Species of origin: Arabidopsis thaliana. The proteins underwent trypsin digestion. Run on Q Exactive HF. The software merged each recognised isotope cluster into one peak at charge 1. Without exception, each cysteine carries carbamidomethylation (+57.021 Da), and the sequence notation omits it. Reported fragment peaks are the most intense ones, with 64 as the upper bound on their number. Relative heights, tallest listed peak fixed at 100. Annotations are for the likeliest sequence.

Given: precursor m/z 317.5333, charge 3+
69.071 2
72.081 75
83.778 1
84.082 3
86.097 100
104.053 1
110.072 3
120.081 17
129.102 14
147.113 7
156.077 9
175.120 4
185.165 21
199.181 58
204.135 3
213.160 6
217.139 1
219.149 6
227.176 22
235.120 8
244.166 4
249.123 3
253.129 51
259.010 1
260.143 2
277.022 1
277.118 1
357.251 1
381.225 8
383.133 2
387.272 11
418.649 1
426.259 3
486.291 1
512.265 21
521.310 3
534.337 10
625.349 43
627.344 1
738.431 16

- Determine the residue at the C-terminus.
  Histidine (H).

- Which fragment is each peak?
  y1 +H (156.077), y2 +P (253.129), y3 +K (381.225), y4 +M (512.265), y5 +L (625.349), y6 +I (738.431), y7++ +I (426.259), b2 +VI (213.160), y2-H2O (235.120), a2 (185.165), internal-II-CO (199.181), internal-II (227.176), internal-MK (260.143), Imm-V (72.081), Imm-K-NH3 (84.082), Imm-L/I (86.097), Imm-M (104.053), Imm-H (110.072)

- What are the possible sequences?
  VIILMKPH [99%]